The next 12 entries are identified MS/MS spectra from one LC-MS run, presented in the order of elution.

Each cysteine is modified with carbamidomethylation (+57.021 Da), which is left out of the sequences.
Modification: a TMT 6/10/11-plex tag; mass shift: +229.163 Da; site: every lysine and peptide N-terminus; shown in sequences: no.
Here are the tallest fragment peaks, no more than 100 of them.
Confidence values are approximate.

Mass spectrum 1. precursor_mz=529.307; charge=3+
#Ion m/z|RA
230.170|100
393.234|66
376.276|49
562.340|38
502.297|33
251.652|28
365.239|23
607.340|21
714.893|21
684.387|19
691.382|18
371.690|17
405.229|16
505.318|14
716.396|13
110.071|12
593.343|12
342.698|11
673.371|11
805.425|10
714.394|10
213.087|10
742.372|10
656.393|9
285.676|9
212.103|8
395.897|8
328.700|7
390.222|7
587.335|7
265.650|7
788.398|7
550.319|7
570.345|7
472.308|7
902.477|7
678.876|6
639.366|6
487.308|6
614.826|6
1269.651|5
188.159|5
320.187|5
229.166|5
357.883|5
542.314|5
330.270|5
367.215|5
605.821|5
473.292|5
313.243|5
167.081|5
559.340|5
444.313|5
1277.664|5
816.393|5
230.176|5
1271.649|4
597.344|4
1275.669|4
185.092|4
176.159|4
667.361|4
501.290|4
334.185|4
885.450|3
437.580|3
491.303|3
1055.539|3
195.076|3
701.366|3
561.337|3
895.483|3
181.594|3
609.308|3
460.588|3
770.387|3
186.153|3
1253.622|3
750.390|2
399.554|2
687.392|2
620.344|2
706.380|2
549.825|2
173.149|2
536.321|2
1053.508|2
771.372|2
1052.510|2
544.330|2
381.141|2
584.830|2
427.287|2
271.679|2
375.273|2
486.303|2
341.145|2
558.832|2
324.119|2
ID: YSEKEDK, confident, 98%
Mods: only the fixed ones | Chemical formula: C62[13C]12H119N12[15N]3O22 | Theoretical neutral mass: 1584.8968 Da | Taxon: Sus scrofa
Ions assigned:
| m/z | ion |
|---|---|
| 230.170 | tag ion |
| 393.234 | b1 |
| 376.276 | y1 |
| 365.239 | a1 |
| 605.821 | b6^2 |
| 473.292 | y2-H2O |
| 597.344 | y6^2 |
| 491.303 | y2 |
| 609.308 | b3 |
| 620.344 | y3 |
Probable second peptide in the scan: YHPDKNPNEGEK (4+, m/z 529.54): y2 505.318, y3 562.340, y4 691.382, b4 742.372, y5 805.425, y6 902.477

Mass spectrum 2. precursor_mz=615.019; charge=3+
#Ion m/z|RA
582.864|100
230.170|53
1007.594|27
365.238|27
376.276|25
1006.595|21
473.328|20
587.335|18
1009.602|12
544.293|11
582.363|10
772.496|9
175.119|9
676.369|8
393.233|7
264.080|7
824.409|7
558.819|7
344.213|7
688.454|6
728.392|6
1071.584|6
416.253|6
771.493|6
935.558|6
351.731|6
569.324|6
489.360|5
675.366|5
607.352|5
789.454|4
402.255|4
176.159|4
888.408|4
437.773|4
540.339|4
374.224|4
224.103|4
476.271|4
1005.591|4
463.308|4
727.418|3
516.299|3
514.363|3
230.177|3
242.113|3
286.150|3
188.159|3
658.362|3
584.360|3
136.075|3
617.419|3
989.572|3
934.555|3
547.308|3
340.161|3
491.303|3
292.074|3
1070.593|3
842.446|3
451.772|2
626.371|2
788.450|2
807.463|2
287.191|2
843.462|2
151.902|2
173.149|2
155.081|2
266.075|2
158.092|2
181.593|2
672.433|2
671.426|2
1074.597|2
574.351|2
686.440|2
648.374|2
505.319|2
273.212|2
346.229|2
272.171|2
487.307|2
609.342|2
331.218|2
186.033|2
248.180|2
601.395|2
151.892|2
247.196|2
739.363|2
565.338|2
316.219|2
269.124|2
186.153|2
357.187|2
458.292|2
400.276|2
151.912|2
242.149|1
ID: KDEAVDTYSK, probable, 90%
Mods: only the fixed ones | Chemical formula: C73[13C]12H138N15[15N]3O26 | Theoretical neutral mass: 1842.0343 Da | Taxon: Sus scrofa
Ions assigned:
| m/z | ion |
|---|---|
| 230.170 | tag ion |
| 376.276 | y1 |
| 558.819 | b6^2 |
| 416.253 | b3^2 |
| 351.731 | b2^2 |
| 463.308 | y2 |
| 727.418 | y4 |
| 136.075 | immonium Y |
| 842.446 | y5 |
| 451.772 | b4^2 |
| 626.371 | y3 |
| 609.342 | b7^2 |

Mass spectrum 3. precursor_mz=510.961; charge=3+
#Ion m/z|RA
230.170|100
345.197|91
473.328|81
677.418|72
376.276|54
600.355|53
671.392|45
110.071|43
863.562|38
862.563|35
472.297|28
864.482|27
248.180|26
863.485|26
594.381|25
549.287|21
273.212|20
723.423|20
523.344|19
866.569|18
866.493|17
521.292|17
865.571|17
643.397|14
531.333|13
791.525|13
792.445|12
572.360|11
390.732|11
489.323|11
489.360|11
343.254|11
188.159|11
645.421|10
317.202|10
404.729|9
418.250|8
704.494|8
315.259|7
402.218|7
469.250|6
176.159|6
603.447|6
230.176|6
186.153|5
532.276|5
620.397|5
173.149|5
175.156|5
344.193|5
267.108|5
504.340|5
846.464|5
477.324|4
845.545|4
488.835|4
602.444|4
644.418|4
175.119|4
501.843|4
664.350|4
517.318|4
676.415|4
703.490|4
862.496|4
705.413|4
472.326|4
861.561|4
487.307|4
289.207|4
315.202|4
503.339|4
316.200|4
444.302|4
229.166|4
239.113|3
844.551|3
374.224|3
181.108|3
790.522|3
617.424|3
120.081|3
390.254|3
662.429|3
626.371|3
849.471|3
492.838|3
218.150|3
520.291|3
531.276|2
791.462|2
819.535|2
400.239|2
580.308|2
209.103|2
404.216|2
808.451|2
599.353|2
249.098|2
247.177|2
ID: IEQAHEAFK, confident, 99%
Mods: only the fixed ones | Chemical formula: C64[13C]8H113N15[15N]2O19 | Theoretical neutral mass: 1529.8608 Da
Ions assigned:
| m/z | ion |
|---|---|
| 230.170 | tag ion |
| 376.276 | y1 |
| 600.355 | b3 |
| 671.392 | b4 |
| 110.071 | immonium H |
| 472.297 | b2 |
| 594.381 | y3 |
| 723.423 | y4 |
| 523.344 | y2 |
| 521.292 | y7-H2O^2 |
| 643.397 | a4 |
| 572.360 | a3 |
| 343.254 | b1 |
| 404.729 | b5^2 |
| 315.259 | a1 |
| 469.250 | b6^2 |
| 705.413 | y4-H2O |
| 444.302 | a2 |
| 120.081 | immonium F |
| 808.451 | b5 |

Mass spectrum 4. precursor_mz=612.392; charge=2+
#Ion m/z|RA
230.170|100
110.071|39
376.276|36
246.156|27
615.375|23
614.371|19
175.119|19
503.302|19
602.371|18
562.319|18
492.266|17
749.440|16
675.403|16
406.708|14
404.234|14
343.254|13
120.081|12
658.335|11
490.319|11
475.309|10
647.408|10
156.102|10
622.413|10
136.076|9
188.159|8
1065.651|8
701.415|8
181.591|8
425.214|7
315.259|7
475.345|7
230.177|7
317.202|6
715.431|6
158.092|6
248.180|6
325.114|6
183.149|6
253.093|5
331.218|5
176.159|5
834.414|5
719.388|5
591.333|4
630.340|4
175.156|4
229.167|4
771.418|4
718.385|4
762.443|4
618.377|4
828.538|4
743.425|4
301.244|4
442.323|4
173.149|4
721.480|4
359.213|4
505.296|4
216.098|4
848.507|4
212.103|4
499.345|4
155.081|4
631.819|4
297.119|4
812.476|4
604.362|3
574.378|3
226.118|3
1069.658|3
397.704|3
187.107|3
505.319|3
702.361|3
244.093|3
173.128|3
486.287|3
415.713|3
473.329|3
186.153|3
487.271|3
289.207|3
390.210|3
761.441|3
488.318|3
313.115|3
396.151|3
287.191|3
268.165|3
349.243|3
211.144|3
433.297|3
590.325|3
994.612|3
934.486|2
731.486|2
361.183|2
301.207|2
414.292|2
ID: SSVVFVK, confident, 99%
Mods: only the fixed ones | Chemical formula: C52[13C]8H100N10[15N]2O14 | Theoretical neutral mass: 1222.7691 Da
Ions assigned:
| m/z | ion |
|---|---|
| 230.170 | tag ion |
| 376.276 | y1 |
| 503.302 | b3 |
| 602.371 | b4 |
| 749.440 | b5 |
| 404.234 | b2 |
| 120.081 | immonium F |
| 475.309 | a3 |
| 622.413 | y3 |
| 475.345 | y2 |
| 317.202 | b1 |
| 721.480 | y4 |
| 848.507 | b6 |
| 574.378 | a4 |
| 289.207 | a1 |
Probable second peptide in the scan: LVGDFTHDQSISQR (3+, m/z 611.32): y1 175.119, y3 390.210, b2 442.323, b3 499.345, y5 590.325, b4 614.371, y6 718.385, b5 761.441

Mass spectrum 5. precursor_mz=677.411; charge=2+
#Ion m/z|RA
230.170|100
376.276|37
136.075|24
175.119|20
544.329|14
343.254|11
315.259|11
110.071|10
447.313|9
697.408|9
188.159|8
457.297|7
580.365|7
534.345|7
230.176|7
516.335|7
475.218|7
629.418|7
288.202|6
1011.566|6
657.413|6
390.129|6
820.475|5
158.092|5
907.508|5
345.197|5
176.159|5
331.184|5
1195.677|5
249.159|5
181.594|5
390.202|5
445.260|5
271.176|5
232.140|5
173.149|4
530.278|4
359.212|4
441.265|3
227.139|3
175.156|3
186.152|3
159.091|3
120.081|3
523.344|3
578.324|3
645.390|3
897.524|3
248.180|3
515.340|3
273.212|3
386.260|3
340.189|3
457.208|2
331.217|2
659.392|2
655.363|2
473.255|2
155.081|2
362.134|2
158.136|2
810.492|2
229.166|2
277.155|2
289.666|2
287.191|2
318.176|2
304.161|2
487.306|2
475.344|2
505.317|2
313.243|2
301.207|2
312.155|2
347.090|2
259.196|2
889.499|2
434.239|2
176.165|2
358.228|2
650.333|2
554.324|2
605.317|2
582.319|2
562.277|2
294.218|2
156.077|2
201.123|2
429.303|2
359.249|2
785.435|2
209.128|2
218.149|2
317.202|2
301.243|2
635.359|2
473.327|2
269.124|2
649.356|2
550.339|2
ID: INSIYSAK, confident, 99%
Mods: only the fixed ones | Chemical formula: C56[13C]8H106N12[15N]2O17 | Theoretical neutral mass: 1352.8069 Da
Ions assigned:
| m/z | ion |
|---|---|
| 230.170 | tag ion |
| 376.276 | y1 |
| 136.075 | immonium Y |
| 544.329 | b3 |
| 343.254 | b1 |
| 315.259 | a1 |
| 447.313 | y2 |
| 697.408 | y4 |
| 457.297 | b2 |
| 534.345 | y3 |
| 516.335 | a3 |
| 629.418 | a4 |
| 1011.566 | y7 |
| 657.413 | b4 |
| 820.475 | b5 |
| 907.508 | b6 |
| 897.524 | y6 |
| 810.492 | y5 |
| 889.499 | b6-H2O |
| 429.303 | a2 |
| 359.249 | y1-NH3 |

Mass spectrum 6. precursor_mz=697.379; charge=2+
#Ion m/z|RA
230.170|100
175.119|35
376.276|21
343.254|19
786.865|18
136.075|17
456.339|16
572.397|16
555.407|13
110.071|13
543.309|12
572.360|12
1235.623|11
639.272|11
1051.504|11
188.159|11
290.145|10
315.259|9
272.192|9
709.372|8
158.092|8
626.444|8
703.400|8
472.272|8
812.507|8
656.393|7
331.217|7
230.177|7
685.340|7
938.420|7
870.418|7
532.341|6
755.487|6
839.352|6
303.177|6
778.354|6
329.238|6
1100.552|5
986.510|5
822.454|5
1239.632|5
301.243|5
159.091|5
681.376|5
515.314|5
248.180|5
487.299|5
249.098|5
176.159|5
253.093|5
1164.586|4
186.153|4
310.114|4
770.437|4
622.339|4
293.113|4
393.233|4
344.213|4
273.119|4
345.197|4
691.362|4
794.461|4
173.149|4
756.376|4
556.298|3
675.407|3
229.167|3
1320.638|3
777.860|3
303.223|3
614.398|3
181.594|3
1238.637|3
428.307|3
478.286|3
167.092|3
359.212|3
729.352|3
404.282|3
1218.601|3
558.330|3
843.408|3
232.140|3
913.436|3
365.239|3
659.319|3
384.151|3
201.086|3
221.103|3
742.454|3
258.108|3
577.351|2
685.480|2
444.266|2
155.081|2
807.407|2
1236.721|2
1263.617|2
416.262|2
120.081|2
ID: LLVAEGYEDR, confident, 99%
Mods: only the fixed ones | Chemical formula: C59[13C]4H101N14[15N]O20 | Theoretical neutral mass: 1392.7452 Da
Ions assigned:
| m/z | ion |
|---|---|
| 230.170 | tag ion |
| 175.119 | y1 |
| 343.254 | b1 |
| 136.075 | immonium Y |
| 456.339 | b2 |
| 555.407 | b3 |
| 639.272 | y5 |
| 1051.504 | y9 |
| 290.145 | y2 |
| 315.259 | a1 |
| 158.092 | y1-NH3 |
| 626.444 | b4 |
| 812.507 | b6 |
| 938.420 | y8 |
| 755.487 | b5 |
| 839.352 | y7 |
| 273.119 | y2-NH3 |
| 258.108 | AEG internal |
Probable second peptide in the scan: TFGSSLPVK (2+, m/z 697.43): y1 376.276, b2 478.286, y3 572.397, b4 622.339, y4 685.480, b5 709.372, b6 822.454

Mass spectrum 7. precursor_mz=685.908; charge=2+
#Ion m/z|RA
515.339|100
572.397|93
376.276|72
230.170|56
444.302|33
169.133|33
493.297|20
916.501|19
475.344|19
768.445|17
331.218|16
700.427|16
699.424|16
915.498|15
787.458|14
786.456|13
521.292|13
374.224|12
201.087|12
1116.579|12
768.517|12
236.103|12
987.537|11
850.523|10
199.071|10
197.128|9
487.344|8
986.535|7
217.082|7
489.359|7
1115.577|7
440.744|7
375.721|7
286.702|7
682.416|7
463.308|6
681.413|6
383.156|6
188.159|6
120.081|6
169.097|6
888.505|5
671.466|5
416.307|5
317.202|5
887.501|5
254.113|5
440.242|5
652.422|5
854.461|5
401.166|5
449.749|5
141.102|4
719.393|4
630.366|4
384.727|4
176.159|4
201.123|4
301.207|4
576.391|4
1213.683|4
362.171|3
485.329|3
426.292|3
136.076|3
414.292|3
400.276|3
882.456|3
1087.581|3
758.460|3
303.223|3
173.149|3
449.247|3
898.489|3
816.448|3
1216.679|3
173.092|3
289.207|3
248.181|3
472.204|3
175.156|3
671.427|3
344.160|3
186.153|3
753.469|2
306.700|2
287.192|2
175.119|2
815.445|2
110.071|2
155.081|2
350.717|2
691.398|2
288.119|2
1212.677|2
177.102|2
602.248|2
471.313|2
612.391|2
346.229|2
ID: SGFPTYLK, confident, 99%
Mods: only the fixed ones | Chemical formula: C60[13C]8H105N11[15N]2O16 | Theoretical neutral mass: 1369.8011 Da
Ions assigned:
| m/z | ion |
|---|---|
| 376.276 | y1 |
| 230.170 | tag ion |
| 493.297 | a3 |
| 521.292 | b3 |
| 374.224 | b2 |
| 850.523 | y5 |
| 489.359 | y2 |
| 120.081 | immonium F |
| 317.202 | b1 |
| 652.422 | y3 |
| 854.461 | a6 |
| 719.393 | b5 |
| 136.076 | immonium Y |
| 882.456 | b6 |
| 289.207 | a1 |
| 753.469 | y4 |
| 691.398 | a5 |
| 346.229 | a2 |
Probable second peptide in the scan: TLAPSSEAEVAPVPVK (3+, m/z 685.07): b2 444.302, y2 475.344, b3 515.339, y3 572.397, b4 612.391, y4 671.466, b5 699.424, y5 768.517, b6 786.456, b7 915.498, b8 986.535, b9 1115.577

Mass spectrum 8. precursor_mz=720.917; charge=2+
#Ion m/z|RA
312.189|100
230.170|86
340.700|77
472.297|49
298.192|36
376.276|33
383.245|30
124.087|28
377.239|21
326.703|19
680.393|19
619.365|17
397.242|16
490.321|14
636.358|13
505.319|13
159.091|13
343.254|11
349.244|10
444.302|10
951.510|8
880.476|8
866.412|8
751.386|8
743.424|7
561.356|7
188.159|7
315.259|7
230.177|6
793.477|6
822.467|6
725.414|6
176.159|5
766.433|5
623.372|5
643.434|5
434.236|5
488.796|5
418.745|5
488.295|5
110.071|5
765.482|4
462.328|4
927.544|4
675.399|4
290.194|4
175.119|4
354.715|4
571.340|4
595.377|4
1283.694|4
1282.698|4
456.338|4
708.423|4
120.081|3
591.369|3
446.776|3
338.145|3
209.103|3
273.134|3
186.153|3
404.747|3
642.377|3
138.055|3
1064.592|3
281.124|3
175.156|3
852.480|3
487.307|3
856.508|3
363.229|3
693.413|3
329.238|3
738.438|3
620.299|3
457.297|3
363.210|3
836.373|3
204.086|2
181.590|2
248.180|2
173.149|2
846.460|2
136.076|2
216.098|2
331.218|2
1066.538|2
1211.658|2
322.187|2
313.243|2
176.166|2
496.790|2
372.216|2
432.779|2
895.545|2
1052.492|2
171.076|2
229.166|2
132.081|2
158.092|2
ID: FIEFNANK, confident, 99%
Mods: only the fixed ones | Chemical formula: C62[13C]8H107N13[15N]2O17 | Theoretical neutral mass: 1439.8178 Da
Ions assigned:
| m/z | ion |
|---|---|
| 230.170 | tag ion |
| 376.276 | y1 |
| 377.239 | b1 |
| 619.365 | b3 |
| 490.321 | b2 |
| 349.244 | a1 |
| 951.510 | b6 |
| 880.476 | b5 |
| 561.356 | y3 |
| 822.467 | y5 |
| 766.433 | b4 |
| 462.328 | a2 |
| 675.399 | y4 |
| 120.081 | immonium F |
| 591.369 | a3 |
| 1064.592 | y7 |
| 852.480 | a5 |
| 738.438 | a4 |

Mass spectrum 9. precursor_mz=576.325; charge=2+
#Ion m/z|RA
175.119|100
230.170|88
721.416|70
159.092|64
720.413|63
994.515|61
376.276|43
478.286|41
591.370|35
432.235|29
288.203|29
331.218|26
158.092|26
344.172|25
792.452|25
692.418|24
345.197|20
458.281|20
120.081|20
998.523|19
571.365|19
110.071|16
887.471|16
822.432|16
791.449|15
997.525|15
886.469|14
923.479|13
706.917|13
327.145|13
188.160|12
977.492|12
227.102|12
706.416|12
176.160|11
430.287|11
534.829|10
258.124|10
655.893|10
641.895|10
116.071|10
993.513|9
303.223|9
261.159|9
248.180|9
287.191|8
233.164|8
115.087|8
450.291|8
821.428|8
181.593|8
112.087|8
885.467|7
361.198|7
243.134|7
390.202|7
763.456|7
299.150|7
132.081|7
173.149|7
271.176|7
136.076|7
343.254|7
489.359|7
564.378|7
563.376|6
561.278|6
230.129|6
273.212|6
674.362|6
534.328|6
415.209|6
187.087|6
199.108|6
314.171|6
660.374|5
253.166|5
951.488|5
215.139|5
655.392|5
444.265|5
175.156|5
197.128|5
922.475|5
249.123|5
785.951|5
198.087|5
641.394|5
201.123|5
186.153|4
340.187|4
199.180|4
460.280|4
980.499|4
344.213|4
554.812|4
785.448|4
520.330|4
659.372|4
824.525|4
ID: TFLEAWR, confident, 99%
Mods: only the fixed ones | Chemical formula: C52[13C]4H83N12[15N]O13 | Theoretical neutral mass: 1150.6338 Da
Ions assigned:
| m/z | ion |
|---|---|
| 175.119 | y1 |
| 230.170 | tag ion |
| 159.092 | immonium W |
| 720.413 | b4 |
| 478.286 | b2 |
| 591.370 | b3 |
| 432.235 | y3 |
| 331.218 | b1 |
| 158.092 | y1-NH3 |
| 344.172 | y2-NH3 |
| 692.418 | a4 |
| 120.081 | immonium F |
| 791.449 | b5 |
| 303.223 | a1 |
| 450.291 | a2 |
| 821.428 | y6 |
| 112.087 | immonium R-NH3 |
| 361.198 | y2 |
| 390.202 | FLE internal |
| 763.456 | a5 |
| 563.376 | a3 |
| 561.278 | y4 |
| 674.362 | y5 |
| 415.209 | y3-NH3 |
| 314.171 | LEA internal |
| 460.280 | b2-H2O |

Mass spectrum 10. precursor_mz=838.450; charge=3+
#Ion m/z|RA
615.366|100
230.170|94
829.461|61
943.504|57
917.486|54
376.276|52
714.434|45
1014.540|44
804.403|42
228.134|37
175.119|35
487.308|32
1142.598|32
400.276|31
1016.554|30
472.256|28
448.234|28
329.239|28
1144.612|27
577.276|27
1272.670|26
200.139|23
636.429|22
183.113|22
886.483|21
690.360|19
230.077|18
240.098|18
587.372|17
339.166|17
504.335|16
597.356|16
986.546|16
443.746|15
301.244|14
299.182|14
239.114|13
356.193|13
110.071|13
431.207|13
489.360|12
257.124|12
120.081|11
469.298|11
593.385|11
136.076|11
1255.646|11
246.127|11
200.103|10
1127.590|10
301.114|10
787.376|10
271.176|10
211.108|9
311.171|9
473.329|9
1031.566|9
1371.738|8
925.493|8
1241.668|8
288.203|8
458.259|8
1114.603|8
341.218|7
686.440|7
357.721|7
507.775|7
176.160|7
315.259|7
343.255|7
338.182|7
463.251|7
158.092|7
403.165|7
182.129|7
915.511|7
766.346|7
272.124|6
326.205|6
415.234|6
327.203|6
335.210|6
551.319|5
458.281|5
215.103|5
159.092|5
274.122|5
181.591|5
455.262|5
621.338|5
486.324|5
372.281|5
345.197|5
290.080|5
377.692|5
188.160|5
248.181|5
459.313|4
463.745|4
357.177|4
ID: VASQVDGGAQVQQVLNIECLR, confident, 99%
Mods: only the fixed ones | Chemical formula: C103[13C]4H182N31[15N]O35S | Theoretical neutral mass: 2512.3271 Da
Ions assigned:
| m/z | ion |
|---|---|
| 615.366 | b4 |
| 230.170 | tag ion |
| 829.461 | b6 |
| 943.504 | b8 |
| 917.486 | y7 |
| 714.434 | b5 |
| 1014.540 | b9 |
| 804.403 | y6 |
| 228.134 | QV internal |
| 175.119 | y1 |
| 487.308 | b3 |
| 1142.598 | b10 |
| 400.276 | b2 |
| 1016.554 | y8 |
| 448.234 | y3 |
| 329.239 | b1 |
| 1144.612 | y9 |
| 577.276 | y4 |
| 1272.670 | y10 |
| 200.139 | QV-CO internal |
| 886.483 | b7 |
| 690.360 | y5 |
| 230.077 | DGG internal |
| 587.372 | a4 |
| 339.166 | NIE-H2O internal |
| 597.356 | b4-H2O |
| 986.546 | a9 |
| 301.244 | a1 |
| 356.193 | QVQ internal |
| 431.207 | y3-NH3 |
| 257.124 | QQ internal |
| 469.298 | b3-H2O |
| 1255.646 | y10-NH3 |
| 246.127 | CL-CO internal |
| 200.103 | AQ internal |
| 1127.590 | y9-NH3 |
| 301.114 | DGGA internal |
| 787.376 | y6-NH3 |
| 271.176 | y2-NH3 |
| 1371.738 | y11 |
| 925.493 | b8-H2O |
| 1241.668 | b11 |
| 288.203 | y2 |
| 1114.603 | a10 |
| 341.218 | QVL internal |
| 686.440 | a5 |
| 158.092 | y1-NH3 |
| 403.165 | IEC internal |
| 915.511 | a8 |
| 272.124 | VDG internal |
| 327.203 | VLN internal |
| 215.103 | VD internal |
| 274.122 | CL internal |
| 455.262 | VQQV internal |
| 372.281 | a2 |
| 290.080 | EC internal |
| 459.313 | a3 |
| 357.177 | NIE internal |

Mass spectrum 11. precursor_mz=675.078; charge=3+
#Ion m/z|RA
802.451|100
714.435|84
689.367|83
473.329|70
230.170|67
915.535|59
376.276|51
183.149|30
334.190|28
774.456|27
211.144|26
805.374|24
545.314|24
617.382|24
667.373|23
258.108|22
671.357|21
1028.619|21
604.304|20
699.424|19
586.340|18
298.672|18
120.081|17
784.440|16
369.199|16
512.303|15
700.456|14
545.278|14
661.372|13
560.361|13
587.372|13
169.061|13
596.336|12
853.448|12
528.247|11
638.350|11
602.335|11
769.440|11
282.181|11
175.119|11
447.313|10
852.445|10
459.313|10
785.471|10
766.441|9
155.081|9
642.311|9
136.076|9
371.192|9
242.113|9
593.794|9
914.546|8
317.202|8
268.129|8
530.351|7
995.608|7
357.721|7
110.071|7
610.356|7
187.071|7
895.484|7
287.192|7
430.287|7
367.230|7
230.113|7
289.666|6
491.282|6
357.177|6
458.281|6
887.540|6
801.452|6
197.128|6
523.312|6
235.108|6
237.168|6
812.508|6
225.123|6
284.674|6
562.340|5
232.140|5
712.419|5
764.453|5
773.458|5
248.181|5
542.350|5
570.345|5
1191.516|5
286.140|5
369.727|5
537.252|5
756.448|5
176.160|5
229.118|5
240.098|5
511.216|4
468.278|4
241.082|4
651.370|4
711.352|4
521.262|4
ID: SIDGSIILPLAPGSPK, confident, 99%
Mods: only the fixed ones | Chemical formula: C87[13C]8H161N19[15N]2O26 | Theoretical neutral mass: 2022.2131 Da
Ions assigned:
| m/z | ion |
|---|---|
| 802.451 | b6 |
| 714.435 | y5 |
| 689.367 | b5 |
| 473.329 | y2 |
| 230.170 | tag ion |
| 915.535 | b7 |
| 376.276 | y1 |
| 183.149 | LP-CO internal |
| 774.456 | a6 |
| 211.144 | LP internal |
| 545.314 | b3 |
| 617.382 | y4 |
| 671.357 | b5-H2O |
| 1028.619 | b8 |
| 784.440 | b6-H2O |
| 661.372 | a5 |
| 560.361 | y3 |
| 602.335 | b4 |
| 282.181 | PLA internal |
| 785.471 | y6 |
| 155.081 | PG internal |
| 242.113 | PGS internal |
| 317.202 | b1 |
| 995.608 | y8 |
| 357.721 | y5^2 |
| 430.287 | b2 |
| 887.540 | a7 |
| 237.168 | y2^2 |
| 542.350 | y3-H2O |
| 286.140 | IDG internal |
| 229.118 | ID internal |
Probable second peptide in the scan: VEQLLTSSLLQVDHGR (3+, m/z 675.38): y1 175.119, y2 232.140, y3 369.199, b2 458.281, b3 586.340, b4 699.424, y6 711.352, b5 812.508

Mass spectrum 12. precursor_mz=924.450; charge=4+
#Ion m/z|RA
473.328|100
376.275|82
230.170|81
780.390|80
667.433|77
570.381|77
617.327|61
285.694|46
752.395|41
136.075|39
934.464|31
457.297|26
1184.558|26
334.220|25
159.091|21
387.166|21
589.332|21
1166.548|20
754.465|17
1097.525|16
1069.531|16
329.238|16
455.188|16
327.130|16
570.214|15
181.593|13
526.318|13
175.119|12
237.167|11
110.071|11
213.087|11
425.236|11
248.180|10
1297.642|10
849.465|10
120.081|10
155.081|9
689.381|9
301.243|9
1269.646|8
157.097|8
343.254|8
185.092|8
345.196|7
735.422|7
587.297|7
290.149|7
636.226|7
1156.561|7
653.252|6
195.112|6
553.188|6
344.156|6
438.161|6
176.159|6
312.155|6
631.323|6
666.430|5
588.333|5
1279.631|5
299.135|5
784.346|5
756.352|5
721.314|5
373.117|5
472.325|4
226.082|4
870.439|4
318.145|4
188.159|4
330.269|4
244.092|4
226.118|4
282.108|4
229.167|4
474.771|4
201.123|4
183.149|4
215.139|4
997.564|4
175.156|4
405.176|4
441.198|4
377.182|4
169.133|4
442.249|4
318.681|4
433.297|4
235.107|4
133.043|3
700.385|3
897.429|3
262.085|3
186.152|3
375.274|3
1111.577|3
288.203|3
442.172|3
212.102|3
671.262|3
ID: VQCYPGYSLPDNQDTLLCTENGWSPPPK, confident, 99%
Mods: only the fixed ones | Chemical formula: C158[13C]8H250N38[15N]2O51S2 | Theoretical neutral mass: 3693.7849 Da
Ions assigned:
| m/z | ion |
|---|---|
| 473.328 | y2 |
| 376.275 | y1 |
| 230.170 | tag ion |
| 780.390 | b4 |
| 667.433 | y4 |
| 570.381 | y3 |
| 617.327 | b3 |
| 285.694 | y3^2 |
| 752.395 | a4 |
| 136.075 | immonium Y |
| 934.464 | b6 |
| 457.297 | b2 |
| 1184.558 | b8 |
| 334.220 | y4^2 |
| 159.091 | immonium W |
| 589.332 | a3 |
| 1166.548 | b8-H2O |
| 754.465 | y5 |
| 1097.525 | b7 |
| 1069.531 | a7 |
| 329.238 | b1 |
| 455.188 | PDNQ internal |
| 327.130 | PDN internal |
| 570.214 | PDNQD internal |
| 237.167 | y2^2 |
| 213.087 | PD internal |
| 1297.642 | b9 |
| 155.081 | PG internal |
| 301.243 | a1 |
| 1269.646 | a9 |
| 157.097 | SP-CO internal |
| 185.092 | SP internal |
| 1156.561 | a8 |
| 195.112 | PP internal |
| 1279.631 | b9-H2O |
| 318.145 | YPG internal |
| 244.092 | QD internal |
| 201.123 | SL internal |
| 215.139 | TL internal |
| 997.564 | y7 |
| 405.176 | PGYS internal |
| 133.043 | immonium C(cam) |
| 262.085 | CT internal |
| 671.262 | PDNQDT internal |

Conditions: The specimen is from Sus scrofa domesticus. Protease for the digest: trypsin. Instrument = Orbitrap Fusion Lumos; fragmentation = HCD.